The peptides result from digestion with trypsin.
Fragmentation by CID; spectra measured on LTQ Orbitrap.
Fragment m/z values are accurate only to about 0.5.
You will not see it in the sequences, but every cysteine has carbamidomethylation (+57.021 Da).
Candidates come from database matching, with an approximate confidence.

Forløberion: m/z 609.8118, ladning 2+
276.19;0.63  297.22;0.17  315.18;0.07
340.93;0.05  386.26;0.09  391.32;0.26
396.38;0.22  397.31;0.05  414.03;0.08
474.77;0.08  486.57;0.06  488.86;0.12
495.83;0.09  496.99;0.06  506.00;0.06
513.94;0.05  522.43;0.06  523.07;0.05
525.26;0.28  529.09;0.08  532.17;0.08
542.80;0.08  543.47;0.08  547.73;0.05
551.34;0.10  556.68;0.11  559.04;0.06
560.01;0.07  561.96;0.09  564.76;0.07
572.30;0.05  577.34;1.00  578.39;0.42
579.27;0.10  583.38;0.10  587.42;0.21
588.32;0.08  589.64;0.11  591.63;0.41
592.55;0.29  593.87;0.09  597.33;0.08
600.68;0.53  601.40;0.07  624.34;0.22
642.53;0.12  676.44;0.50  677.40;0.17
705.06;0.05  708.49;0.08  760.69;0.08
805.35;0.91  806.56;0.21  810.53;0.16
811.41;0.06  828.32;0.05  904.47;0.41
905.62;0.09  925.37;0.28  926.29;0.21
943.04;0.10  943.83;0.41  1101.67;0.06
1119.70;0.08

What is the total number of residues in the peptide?
11 amino acid residues.

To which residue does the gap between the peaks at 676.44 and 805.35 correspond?
The gap equals 128.91 and corresponds to glutamate (E), which has a residue mass of 129.04.

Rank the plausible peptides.
1. VGGTVEVWDTR: 0.99

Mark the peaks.
y2+ = 276.19 | y3+ = 391.32 | y4+ = 577.34 | y5+ = 676.44 | y6+ = 805.35 | y7+ = 904.47 | y10+ = 1119.70 | b4+ = 315.18 | b6+ = 543.47 | b7+ = 642.53 | b8+ = 828.32 | y10-H2O+ = 1101.67 | b4-H2O+ = 297.22 | b5-H2O+ = 396.38 | b6-H2O+ = 525.26 | b7-H2O+ = 624.34 | b8-H2O+ = 810.53 | b9-H2O+ = 925.37 | parent-H2O++ = 600.68 | b5-H2O+ iso1 = 397.31 | y4+ iso1 = 578.39 | y5+ iso1 = 677.40 | b8-H2O+ iso1 = 811.41 | y7+ iso1 = 905.62 | b9-H2O+ iso1 = 926.29

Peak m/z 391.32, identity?
What appears at m/z 391.32 is y3+, namely the last 3 residues (DTR), charge 1+.